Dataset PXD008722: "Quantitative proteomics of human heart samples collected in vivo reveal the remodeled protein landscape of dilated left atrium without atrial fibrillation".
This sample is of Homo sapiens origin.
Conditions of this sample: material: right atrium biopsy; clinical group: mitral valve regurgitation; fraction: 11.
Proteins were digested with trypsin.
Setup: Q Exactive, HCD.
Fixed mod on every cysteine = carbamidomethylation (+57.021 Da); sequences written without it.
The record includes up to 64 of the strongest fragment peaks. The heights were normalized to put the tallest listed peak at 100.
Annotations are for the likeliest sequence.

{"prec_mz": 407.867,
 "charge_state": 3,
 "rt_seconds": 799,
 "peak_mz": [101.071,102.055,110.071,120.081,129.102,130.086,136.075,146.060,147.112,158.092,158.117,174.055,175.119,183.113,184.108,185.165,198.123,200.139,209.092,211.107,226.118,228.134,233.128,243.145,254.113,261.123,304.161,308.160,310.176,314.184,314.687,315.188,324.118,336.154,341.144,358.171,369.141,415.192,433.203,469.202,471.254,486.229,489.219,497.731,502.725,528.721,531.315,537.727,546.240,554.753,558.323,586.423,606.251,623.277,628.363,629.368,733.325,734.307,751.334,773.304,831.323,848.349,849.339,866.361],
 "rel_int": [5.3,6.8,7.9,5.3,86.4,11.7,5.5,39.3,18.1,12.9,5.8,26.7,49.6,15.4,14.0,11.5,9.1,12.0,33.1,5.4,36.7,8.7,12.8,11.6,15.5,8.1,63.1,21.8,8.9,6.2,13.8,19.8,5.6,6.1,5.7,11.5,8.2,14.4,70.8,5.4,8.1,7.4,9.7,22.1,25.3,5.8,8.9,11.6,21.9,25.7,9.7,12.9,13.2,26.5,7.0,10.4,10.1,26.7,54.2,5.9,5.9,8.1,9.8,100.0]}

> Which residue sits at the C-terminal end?
Arginine, i.e. R.

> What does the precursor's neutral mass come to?
The value is 1220.579 Da, the product of (m/z − 1.00728) and 3.

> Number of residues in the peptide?
9 amino acid residues.

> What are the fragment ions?
m/z 175.119: y1
m/z 304.161: y2
m/z 433.203: y3
m/z 623.277: y4
m/z 751.334: y5
m/z 866.361: y6
m/z 497.731: y7++
m/z 554.753: y8++
m/z 228.134: b2
m/z 471.254: b4
m/z 158.092: y1-NH3
m/z 415.192: y3-H2O
m/z 606.251: y4-NH3
m/z 733.325: y5-H2O
m/z 734.307: y5-NH3
m/z 848.349: y6-H2O
m/z 849.339: y6-NH3
m/z 489.219: y7-NH3++
m/z 546.240: y8-NH3++
m/z 211.107: b2-NH3
m/z 200.139: a2
m/z 243.145: int. NK
m/z 358.171: int. NKD
m/z 486.229: int. NKDQ
m/z 101.071: Q immonium
m/z 102.055: E immonium

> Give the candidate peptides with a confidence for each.
  LNKDQW(+3.99)EER 90%